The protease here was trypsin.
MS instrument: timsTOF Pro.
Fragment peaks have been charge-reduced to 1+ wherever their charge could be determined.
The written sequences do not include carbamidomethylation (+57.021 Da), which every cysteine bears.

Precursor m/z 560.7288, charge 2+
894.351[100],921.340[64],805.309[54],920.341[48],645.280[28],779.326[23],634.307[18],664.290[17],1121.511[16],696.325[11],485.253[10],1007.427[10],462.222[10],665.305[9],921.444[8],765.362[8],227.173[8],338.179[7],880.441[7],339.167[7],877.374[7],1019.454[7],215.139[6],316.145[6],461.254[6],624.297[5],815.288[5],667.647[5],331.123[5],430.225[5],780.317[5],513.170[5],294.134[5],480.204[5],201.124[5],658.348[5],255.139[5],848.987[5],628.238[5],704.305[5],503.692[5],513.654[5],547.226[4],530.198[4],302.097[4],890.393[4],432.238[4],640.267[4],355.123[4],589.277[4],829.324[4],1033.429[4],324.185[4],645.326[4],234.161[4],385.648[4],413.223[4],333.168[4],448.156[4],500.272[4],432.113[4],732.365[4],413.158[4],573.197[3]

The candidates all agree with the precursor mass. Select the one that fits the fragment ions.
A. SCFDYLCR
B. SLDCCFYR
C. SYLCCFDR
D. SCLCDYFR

B, i.e. SLDCCFYR. The number of matched b and y ions is 1 for A, 8 for B, 1 for C and 2 for D.

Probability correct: 99%
Assignments: 201.124 -> b2, 316.145 -> b3, 338.179 -> y2, 485.253 -> y3, 645.280 -> y4, 805.309 -> y5, 920.341 -> y6, 1033.429 -> y7